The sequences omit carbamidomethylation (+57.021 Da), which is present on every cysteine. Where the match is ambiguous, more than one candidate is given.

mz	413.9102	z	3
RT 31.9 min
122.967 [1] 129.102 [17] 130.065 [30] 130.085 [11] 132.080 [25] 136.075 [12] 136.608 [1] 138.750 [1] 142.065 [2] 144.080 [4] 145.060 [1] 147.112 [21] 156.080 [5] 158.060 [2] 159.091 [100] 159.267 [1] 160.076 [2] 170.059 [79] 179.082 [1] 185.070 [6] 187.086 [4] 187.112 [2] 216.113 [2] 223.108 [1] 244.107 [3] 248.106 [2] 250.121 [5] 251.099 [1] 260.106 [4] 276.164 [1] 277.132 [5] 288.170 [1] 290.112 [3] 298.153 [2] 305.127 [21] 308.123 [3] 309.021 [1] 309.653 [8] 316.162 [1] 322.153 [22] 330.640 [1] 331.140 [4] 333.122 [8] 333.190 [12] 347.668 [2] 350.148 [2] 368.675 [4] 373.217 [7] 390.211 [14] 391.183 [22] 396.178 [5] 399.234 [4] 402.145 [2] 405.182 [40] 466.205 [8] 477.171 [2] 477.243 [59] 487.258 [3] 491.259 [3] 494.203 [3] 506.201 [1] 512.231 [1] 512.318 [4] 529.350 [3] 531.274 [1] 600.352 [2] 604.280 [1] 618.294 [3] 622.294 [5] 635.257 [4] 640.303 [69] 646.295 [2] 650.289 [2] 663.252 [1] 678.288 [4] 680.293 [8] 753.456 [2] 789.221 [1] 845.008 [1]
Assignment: RLELQLNPTR (0.90)
Elemental formula: C53H94N18O16 | Precursor mass error: -0.6 ppm | Bonds covered: 5 of 9 | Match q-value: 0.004 | Source protein: PIH1 N-terminal domain-containing protein (CELE_F32D8.4, Q19965) | Observed mass: 1238.709 Da
Peak assignments:
187.11  y3++
276.16  y2
373.22  y3
399.23  b3
487.26  y4
512.32  b4
753.46  b6

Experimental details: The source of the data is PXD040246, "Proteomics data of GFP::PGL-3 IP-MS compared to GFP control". Sampled organism(s): Caenorhabditis elegans. Sample conditions: material: embryos; treatment: heat stress (26 °C); extract: GFP-Trap immunoprecipitation. The sample was digested using trypsin. Acquisition details: instrument Orbitrap Exploris 480, fragmentation HCD.